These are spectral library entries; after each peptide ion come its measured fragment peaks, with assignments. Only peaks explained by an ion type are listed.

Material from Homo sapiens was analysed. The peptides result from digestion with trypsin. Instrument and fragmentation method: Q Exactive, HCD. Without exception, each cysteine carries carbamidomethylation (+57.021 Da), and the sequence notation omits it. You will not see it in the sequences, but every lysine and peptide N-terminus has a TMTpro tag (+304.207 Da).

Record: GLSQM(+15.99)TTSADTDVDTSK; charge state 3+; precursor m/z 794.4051
(101.07, 8) [immonium Q]
(159.08, 13) [SA internal]
(171.08, 20) [TS-H2O internal]
(187.07, 7) [AD internal]
(187.11, 11) [DV-CO internal]
(189.09, 13) [TS internal]
(199.07, 15) [DT-H2O internal]
(215.10, 9) [DV internal]
(217.08, 33) [DT internal]
(231.08, 13) [M(+15.99)T-H2O internal]
(249.09, 9) [M(+15.99)T internal]
(274.10, 10) [SAD internal]
(305.21, 21) [cleaved tag]
(314.10, 16) [DTD-H2O internal]
(332.11, 12) [DTD internal]
(362.24, 28) [b_1]
(375.15, 10) [TSAD internal]
(447.32, 13) [a_2]
(451.32, 77) [y_1]
(475.32, 66) [b_2]
(538.35, 71) [y_2]
(544.34, 16) [b_3-H2O]
(562.35, 52) [b_3]
(639.40, 59) [y_3]
(662.42, 14) [a_4]
(672.40, 20) [b_4-H2O]
(690.41, 100) [b_4]
(736.42, 13) [y_4-H2O]
(754.43, 73) [y_4]
(773.45, 20) [b_5-CH4SO]
(837.45, 33) [b_5]
(853.49, 18) [y_5]
(874.50, 9) [b_6-CH4SO]
(938.49, 17) [b_6]
(968.52, 12) [y_6]
(1039.54, 10) [b_7]
(1069.57, 7) [y_7]
ID confidence: very strong, 99%

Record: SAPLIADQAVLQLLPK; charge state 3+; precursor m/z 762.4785
(101.07, 11) [immonium Q]
(183.15, 3) [PL-CO internal]
(185.13, 4) [IA internal]
(185.17, 3) [VL-CO internal]
(187.07, 8) [AD internal]
(200.10, 4) [QA internal]
(211.14, 3) [PL internal]
(213.16, 3) [VL internal]
(214.16, 3) [LQ-CO internal]
(242.15, 15) [LQ internal]
(244.09, 9) [DQ internal]
(300.16, 7) [IAD internal]
(305.21, 11) [cleaved tag]
(315.13, 18) [ADQ internal]
(341.22, 3) [VLQ internal]
(355.23, 7) [LQL internal]
(386.17, 4) [ADQA internal]
(392.25, 5) [b_1]
(428.21, 3) [IADQ internal]
(451.32, 27) [y_1]
(463.28, 21) [b_2]
(510.29, 3) [PLIAD internal]
(548.37, 100) [y_2]
(645.43, 7) [a_4]
(661.46, 14) [y_3]
(673.42, 67) [b_4]
(758.51, 4) [a_5]
(774.54, 4) [y_4]
(786.51, 39) [b_5]
(857.54, 14) [b_6]
(972.57, 13) [b_7]
(1100.63, 5) [b_8]
(1171.67, 6) [b_9]
(1270.74, 3) [b_10]
ID confidence: very strong, 99%